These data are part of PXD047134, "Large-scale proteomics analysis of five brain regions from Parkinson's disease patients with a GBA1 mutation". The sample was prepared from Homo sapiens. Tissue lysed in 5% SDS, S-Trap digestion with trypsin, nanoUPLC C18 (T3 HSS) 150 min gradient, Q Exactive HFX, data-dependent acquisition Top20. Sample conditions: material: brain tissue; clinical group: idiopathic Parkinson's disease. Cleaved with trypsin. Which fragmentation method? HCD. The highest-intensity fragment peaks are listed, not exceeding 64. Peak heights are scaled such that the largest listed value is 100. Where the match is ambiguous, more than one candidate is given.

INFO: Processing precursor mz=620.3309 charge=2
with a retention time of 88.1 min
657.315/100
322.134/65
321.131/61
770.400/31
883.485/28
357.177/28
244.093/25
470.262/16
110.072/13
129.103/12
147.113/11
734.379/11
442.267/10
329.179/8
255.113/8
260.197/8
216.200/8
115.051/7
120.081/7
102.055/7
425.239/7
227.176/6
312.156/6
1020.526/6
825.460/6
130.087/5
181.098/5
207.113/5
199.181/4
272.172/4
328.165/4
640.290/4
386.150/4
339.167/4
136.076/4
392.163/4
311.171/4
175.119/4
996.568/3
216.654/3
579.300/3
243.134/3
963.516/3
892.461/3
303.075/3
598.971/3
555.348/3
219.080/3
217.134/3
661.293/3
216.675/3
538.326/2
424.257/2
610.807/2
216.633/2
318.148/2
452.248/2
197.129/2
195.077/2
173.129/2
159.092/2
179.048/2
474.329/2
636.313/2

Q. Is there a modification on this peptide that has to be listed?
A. Yes, modified as follows: carbamidomethylation on C8.

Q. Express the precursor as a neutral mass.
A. 1238.647 Da, obtained as 2 × (m/z − 1.00728).

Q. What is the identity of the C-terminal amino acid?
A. Arginine, R.

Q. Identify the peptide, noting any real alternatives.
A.
- GGEILIPC[+57.0215]QPR (firm)

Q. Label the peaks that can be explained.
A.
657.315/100 y5
322.134/65 n/a
321.131/61 n/a
770.400/31 y6
883.485/28 y7
357.177/28 b4
244.093/25 b3
470.262/16 b5
110.072/13 n/a
129.103/12 n/a
147.113/11 n/a
734.379/11 n/a
442.267/10 a5
329.179/8 n/a
255.113/8 n/a
260.197/8 n/a
216.200/8 n/a
115.051/7 b2
120.081/7 n/a
102.055/7 Imm-E
425.239/7 n/a
227.176/6 int IL
312.156/6 n/a
1020.526/6 n/a
825.460/6 n/a
130.087/5 n/a
181.098/5 n/a
207.113/5 n/a
199.181/4 int IL-CO
272.172/4 y2
328.165/4 n/a
640.290/4 y5-NH3
386.150/4 int PC[+57.0215]Q
339.167/4 b4-H2O
136.076/4 n/a
392.163/4 n/a
311.171/4 n/a
175.119/4 y1
996.568/3 y8
216.654/3 n/a
579.300/3 n/a
243.134/3 int EI
963.516/3 n/a
892.461/3 n/a
303.075/3 n/a
598.971/3 n/a
555.348/3 n/a
219.080/3 n/a
217.134/3 n/a
661.293/3 n/a
216.675/3 n/a
538.326/2 n/a
424.257/2 n/a
610.807/2 n/a
216.633/2 n/a
318.148/2 n/a
452.248/2 b5-H2O
197.129/2 n/a
195.077/2 n/a
173.129/2 n/a
159.092/2 n/a
179.048/2 n/a
474.329/2 n/a
636.313/2 n/a
Apparently also in the isolation window: M[+15.9949]PFPVNHGASSEDTLLK/3 at m/z 620.31, with y1 147.113, y2 260.197, b3 392.163, y4 474.329, y8 892.461, y10 1020.526